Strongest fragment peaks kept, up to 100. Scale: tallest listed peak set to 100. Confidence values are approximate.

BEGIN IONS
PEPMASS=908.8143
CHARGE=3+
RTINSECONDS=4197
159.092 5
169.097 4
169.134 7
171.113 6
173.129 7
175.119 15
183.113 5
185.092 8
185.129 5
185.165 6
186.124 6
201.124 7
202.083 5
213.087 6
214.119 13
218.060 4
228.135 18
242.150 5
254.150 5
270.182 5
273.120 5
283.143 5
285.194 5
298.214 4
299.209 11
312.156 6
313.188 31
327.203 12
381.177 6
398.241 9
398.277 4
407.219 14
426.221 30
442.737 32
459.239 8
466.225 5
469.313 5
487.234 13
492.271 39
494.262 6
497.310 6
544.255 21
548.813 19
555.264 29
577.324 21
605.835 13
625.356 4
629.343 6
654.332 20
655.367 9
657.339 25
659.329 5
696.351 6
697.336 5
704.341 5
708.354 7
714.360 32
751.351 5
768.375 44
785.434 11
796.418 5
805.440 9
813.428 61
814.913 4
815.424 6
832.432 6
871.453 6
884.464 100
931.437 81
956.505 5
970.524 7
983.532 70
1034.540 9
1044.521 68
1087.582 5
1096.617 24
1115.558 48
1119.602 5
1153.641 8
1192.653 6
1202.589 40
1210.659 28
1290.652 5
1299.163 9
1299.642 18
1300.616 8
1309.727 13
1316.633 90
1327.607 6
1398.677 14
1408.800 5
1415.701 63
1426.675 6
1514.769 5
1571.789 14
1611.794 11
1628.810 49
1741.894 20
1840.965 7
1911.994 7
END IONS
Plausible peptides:
- [+57.0215]-IGQMGLGVAVLGGVVNSALYNVEGGHR: 0.20
- IGQM[+57.0215]GLGVAVLGGVVNSALYNVEGGHR: 0.20
Annotated peaks, taking the likeliest candidate:
b9: 884.46
y12: 1316.63
y8: 931.44
b10: 983.53
y9: 1044.52
y13: 1415.70
b8: 813.43
y16: 1628.81
y10: 1115.56
y7: 768.38
y11: 1202.59
b7: 714.36
int VVN: 313.19
y4: 426.22
y5: 555.26
b13: 1210.66
b6: 657.34
b11: 1096.62
b5: 544.26
y17: 1741.89
y6: 654.33
b2: 228.14
y1: 175.12
y15: 1571.79
y13-NH3: 1398.68
b14: 1309.73
b4: 487.23
int VN: 214.12
int GLGV: 327.20
a8: 785.43
y16-NH3: 1611.79
y21^2+: 1034.54
a4: 459.24
b12: 1153.64
y18: 1840.97
y13^2+: 708.35
y19: 1911.99
b7-H2O: 696.35
a6: 629.34
int VN-CO: 186.12
b1: 171.11
b13-H2O: 1192.65
y17^2+: 871.45
int NSA: 273.12
b15: 1408.80
int LGV: 270.18
y7-NH3: 751.35
int AL: 185.13
y14: 1514.77
y8^2+: 466.23
int NS: 202.08
b7-NH3: 697.34
y23^2+: 1119.60
y19^2+: 956.51
y16^2+: 814.91

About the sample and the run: Species sampled: Drosophila melanogaster. Sample conditions: material: ovary; genotype: transgenic Zucchini-TurboID; treatment: bait: Zucchini-TurboID; extract: streptavidin-enriched biotinylated peptides. enzyme=trypsin. How were the spectra acquired? On Orbitrap Eclipse, using HCD.